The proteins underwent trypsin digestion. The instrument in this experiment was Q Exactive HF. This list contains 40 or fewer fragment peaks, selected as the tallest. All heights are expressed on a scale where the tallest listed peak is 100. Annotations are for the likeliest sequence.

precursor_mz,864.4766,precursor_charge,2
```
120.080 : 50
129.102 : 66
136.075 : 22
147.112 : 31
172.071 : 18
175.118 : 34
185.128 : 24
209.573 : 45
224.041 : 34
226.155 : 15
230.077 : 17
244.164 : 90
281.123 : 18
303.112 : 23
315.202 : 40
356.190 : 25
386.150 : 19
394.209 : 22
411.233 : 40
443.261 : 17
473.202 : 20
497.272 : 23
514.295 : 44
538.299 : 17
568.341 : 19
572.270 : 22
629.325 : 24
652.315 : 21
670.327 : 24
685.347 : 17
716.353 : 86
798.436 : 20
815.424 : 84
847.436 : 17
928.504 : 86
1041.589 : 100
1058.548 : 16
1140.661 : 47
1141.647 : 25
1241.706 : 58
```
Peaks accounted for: y10 at 1041.589, y2 at 244.164, y7 at 716.353, y9 at 928.504, y8 at 815.424, y1-H2O at 129.102, y12 at 1241.706, y11 at 1140.661, y5 at 514.295, y3 at 315.202, y1 at 147.112, b4 at 356.190, b7-NH3 at 670.327, b2 at 185.128, y6 at 629.325, int(NGM) at 303.112, y5-NH3 at 497.272, int(NG) at 172.071, y4 at 443.261, y2-H2O at 226.155
Best candidate: LANGMTVLLVSDAQAPK
P(correct): 90%
Other contenders: none in contention
Calculated monoisotopic mass: 1726.9288 Da
Matched intensity: 65%
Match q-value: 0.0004
Neutral mass: 1726.939 Da